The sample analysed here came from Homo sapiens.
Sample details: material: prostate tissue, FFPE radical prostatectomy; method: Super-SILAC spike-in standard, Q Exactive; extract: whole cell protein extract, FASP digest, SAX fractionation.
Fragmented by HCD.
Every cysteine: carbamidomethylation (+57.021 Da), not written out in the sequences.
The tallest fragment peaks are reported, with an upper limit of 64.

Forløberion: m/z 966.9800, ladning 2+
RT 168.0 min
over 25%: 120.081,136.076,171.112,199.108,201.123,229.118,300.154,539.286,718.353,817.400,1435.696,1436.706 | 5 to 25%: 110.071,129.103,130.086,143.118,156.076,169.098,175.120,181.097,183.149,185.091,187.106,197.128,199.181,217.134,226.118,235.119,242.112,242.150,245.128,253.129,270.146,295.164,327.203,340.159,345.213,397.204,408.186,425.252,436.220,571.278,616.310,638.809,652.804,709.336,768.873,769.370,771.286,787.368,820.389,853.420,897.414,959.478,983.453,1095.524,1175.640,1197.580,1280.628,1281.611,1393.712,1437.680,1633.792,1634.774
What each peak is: y2 = 295.164 | y4 = 539.286 | y7 = 820.389 | y8 = 983.453 | y11 = 1281.611 | y13 = 1435.696 | y13++ = 718.353 | y14++ = 768.873 | y15 = 1633.792 | y15++ = 817.400 | b2 = 229.118 | b3 = 300.154 | b4 = 397.204 | y13-H2O++ = 709.336 | b11-H2O = 1095.524 | a2 = 201.123 | AP internal = 169.098 | PT-CO internal = 171.112 | PT-H2O internal = 181.097 | PT internal = 199.108 | PF-CO internal = 217.134 | PGA internal = 226.118 | HP internal = 235.119 | PF internal = 245.128 | APT internal = 270.146 | PGAN internal = 340.159 | PFY internal = 408.186 | PGANLY internal = 616.310 | imm H = 110.071 | imm F = 120.081 | imm Y = 136.076 | y14++ iso1 = 769.370 | y13 iso1 = 1436.706
Sequence: DLAPTPGANLYGSHPFYL
Confidence: firm, 99%
Next best: nothing close
Modified residues: none
Calculated monoisotopic mass: 1931.9418 Da
Mass error: +1.9 ppm
Intensity explained: 76%
Bond coverage: 9 of 17
Source protein: Lysosomal alpha-glucosidase (GAA, P10253)
Precursor neutral mass: 1931.945 Da